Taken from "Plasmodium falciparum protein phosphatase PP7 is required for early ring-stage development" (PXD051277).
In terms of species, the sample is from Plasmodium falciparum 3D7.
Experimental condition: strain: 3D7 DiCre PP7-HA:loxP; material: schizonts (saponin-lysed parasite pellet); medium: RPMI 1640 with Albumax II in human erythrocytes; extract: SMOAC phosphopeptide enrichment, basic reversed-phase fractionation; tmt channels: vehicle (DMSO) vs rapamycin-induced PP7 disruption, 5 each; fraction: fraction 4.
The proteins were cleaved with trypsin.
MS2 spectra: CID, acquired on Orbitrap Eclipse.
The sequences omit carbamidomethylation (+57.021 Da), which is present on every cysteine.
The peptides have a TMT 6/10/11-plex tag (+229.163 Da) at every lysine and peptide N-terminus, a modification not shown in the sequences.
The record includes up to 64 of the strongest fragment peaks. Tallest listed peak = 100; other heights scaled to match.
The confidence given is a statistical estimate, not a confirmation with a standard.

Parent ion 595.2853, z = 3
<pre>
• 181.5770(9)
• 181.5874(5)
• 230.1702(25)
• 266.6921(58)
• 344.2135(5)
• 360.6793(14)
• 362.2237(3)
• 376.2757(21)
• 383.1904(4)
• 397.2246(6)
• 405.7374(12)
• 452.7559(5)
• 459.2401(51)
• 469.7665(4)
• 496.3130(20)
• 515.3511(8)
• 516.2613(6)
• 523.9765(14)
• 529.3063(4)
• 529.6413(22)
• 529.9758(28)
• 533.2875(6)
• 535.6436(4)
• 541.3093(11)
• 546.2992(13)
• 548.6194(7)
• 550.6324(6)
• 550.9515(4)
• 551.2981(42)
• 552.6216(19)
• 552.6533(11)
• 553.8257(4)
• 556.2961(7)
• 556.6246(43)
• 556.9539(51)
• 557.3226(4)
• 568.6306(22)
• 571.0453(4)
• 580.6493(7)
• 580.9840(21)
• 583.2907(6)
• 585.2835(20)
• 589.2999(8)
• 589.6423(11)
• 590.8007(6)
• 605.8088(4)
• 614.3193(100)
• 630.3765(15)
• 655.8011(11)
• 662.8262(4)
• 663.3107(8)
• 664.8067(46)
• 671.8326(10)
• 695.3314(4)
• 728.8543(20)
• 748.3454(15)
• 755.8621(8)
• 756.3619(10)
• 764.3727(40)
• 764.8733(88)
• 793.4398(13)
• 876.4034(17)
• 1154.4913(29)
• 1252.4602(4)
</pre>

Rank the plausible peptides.
NDGS(+79.97)YQYDRK
Match confidence: 99%

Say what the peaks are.
614.32 = y(8)-H3PO4++, 266.69 = y(2)++, 459.24 = b(2), 551.30 = y(6)++, 1154.49 = b(8)-H3PO4, 230.17 = tag ion, 376.28 = y(1), 585.28 = b(4)-H3PO4, 876.40 = b(6)-H3PO4, 630.38 = y(3)-NH3, 748.35 = b(5)-H3PO4, 793.44 = y(4)-NH3, 405.74 = y(4)++, 655.80 = b(9)-H3PO4++, 671.83 = y(9)-H3PO4++, 515.35 = y(2)-NH3, 663.31 = y(8)++, 397.22 = y(4)-NH3++, 516.26 = b(3), 344.21 = b(1), 469.77 = y(5)++

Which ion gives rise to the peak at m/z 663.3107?
m/z 663.3107 is assigned as y(8)++, that is, the last 8 residues (GSYQYDRK), charge 2+.

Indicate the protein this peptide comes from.
Chloroquine resistance marker protein (PF3D7_1343800, C0H5G6), residues 5498 to 5507.

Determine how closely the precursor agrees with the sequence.
Calc. m/z 595.2854, error -0.2 ppm.